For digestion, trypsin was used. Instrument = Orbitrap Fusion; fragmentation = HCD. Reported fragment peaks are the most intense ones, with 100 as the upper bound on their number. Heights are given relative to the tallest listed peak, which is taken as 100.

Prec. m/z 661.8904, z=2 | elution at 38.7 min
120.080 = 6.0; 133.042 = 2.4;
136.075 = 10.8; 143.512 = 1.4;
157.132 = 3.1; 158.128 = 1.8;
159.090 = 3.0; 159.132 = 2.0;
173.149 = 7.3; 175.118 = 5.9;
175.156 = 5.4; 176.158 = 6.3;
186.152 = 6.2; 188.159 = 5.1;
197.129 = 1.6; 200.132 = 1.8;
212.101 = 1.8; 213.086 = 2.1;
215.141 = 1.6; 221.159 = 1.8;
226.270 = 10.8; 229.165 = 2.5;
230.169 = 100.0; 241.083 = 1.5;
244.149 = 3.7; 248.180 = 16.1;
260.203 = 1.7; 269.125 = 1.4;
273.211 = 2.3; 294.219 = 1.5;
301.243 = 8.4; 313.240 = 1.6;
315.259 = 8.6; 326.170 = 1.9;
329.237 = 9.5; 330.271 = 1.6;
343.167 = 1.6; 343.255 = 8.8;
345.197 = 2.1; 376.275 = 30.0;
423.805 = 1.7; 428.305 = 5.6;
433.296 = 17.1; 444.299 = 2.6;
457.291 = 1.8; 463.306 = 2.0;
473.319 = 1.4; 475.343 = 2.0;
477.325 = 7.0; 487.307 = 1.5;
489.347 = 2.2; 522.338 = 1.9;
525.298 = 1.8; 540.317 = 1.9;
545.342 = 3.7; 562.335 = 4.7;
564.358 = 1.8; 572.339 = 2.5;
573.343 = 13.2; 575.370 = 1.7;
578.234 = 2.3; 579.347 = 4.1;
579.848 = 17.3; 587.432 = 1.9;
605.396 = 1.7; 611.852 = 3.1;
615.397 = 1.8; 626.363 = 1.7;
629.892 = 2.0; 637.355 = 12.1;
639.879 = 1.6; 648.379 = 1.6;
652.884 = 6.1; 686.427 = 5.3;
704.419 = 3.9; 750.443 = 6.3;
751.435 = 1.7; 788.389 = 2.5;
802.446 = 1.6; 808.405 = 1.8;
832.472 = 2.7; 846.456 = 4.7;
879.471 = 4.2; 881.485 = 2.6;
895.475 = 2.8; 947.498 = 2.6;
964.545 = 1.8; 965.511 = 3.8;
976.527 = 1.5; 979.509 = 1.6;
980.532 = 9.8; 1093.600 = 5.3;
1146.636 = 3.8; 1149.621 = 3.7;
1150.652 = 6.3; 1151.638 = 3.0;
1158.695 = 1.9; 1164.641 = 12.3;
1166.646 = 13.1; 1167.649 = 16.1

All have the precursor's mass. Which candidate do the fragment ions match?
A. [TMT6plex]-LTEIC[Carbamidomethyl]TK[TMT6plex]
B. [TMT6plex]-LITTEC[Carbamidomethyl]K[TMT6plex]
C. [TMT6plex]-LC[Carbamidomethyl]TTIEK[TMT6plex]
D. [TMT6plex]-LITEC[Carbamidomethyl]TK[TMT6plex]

[TMT6plex]-LTEIC[Carbamidomethyl]TK[TMT6plex], labeled A.

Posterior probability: 99%
Annotated peaks: 133.042 = immonium C(cam) | 230.169 = tag ion | 315.259 = a1 | 343.255 = b1 | 376.275 = y1 | 444.299 = b2 | 477.325 = y2 | 545.342 = a3 | 573.343 = b3 | 637.355 = y3 | 652.884 = p-H2O 2+ | 686.427 = b4 | 750.443 = y4 | 846.456 = b5 | 879.471 = y5 | 947.498 = b6 | 980.532 = y6